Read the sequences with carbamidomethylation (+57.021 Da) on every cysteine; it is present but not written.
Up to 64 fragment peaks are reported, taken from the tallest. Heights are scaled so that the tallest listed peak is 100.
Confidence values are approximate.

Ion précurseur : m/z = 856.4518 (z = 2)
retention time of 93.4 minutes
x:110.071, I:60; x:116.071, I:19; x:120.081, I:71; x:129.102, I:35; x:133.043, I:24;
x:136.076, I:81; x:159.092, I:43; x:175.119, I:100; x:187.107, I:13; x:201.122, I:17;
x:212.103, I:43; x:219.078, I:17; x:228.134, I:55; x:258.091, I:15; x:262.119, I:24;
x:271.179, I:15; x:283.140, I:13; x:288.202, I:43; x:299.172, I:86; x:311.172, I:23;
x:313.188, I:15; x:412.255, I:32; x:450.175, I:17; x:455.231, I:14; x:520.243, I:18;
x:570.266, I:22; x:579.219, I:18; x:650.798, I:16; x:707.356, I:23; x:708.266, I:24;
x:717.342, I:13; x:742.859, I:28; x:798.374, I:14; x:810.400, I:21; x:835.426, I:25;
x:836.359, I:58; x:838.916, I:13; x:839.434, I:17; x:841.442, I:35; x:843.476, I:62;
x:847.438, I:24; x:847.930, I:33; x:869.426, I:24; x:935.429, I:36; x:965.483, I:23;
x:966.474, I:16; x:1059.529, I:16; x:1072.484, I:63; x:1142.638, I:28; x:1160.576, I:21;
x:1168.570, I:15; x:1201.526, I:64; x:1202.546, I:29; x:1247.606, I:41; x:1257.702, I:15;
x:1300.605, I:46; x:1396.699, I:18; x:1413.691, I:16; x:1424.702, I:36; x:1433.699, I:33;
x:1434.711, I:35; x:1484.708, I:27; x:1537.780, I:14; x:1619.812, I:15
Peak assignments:
175.119: y1 +R
288.202: y2 +L
843.476: y7
1142.638: y9 +WI
455.231: b4
570.266: b5 +D
869.426: b7 +WI
966.474: b8 +P
1424.702: b12
1537.780: b13 +L
271.179: y2-NH3
1396.699: a12
847.438: precursor-H2O(2+)
847.930: precursor-NH3(2+)
159.092: immonium W
Best hit: SPNRDWIPMVVELR (confidence 90%)
PTMs: none
Matched intensity: 25%
Bonds covered: 6 of 13
Source protein: FRAS1-related extracellular matrix protein 2 (FREM2, Q5SZK8)
Taxon: Homo sapiens
Residues the ladder does not order: S1-R4, W6-I7, M9-E12

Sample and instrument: Species sampled: Homo sapiens. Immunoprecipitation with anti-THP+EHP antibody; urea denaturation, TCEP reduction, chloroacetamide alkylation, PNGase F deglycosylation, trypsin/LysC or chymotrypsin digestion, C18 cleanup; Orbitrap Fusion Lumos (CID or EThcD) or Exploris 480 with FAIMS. Experimental condition: material: urine; method: Orbitrap Exploris 480, FAIMS 3 compensation voltages, 180 min gradient. Digestion was done with trypsin. The fragmentation method was HCD.